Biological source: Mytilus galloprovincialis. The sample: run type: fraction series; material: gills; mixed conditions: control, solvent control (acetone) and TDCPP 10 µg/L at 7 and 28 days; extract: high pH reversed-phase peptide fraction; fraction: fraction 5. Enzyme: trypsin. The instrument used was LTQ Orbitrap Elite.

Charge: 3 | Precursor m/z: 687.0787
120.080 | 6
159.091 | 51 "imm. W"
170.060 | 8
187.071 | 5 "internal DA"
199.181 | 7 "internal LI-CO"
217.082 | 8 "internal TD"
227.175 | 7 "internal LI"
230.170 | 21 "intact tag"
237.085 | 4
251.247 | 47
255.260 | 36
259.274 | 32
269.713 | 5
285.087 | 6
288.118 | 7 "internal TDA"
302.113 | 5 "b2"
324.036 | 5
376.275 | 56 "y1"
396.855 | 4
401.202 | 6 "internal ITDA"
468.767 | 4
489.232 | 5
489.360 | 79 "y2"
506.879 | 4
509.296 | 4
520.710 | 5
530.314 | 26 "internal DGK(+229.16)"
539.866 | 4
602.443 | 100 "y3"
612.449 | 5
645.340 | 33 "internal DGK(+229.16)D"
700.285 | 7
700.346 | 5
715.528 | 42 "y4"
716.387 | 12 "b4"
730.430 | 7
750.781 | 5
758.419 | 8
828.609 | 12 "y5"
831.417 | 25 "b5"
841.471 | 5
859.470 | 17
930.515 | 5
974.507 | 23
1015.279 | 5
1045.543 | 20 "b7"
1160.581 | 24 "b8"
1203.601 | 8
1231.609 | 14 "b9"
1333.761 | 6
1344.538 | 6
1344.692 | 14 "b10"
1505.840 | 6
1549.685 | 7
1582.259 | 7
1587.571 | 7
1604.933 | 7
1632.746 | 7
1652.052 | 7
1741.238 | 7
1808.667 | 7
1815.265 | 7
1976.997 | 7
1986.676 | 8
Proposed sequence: WDGK(+229.16)DITDALILIK(+229.16) (confidence 99%)
PTMs: a TMT 6/10/11-plex tag on K4 and a TMT 6/10/11-plex tag on K14; Chemical formula: C90[13C]8H161N19[15N]2O26; Calculated mass: 2058.2131 Da; Intensity explained: 61%; Backbone bonds with an ion: 10 of 13; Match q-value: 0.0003; Protein: Aconitate hydratase, mitochondrial (MGAL_10B008954, A0A8B6CGZ3); Order not fixed by the main ion series: W1-D2, G3-K4, I6-T7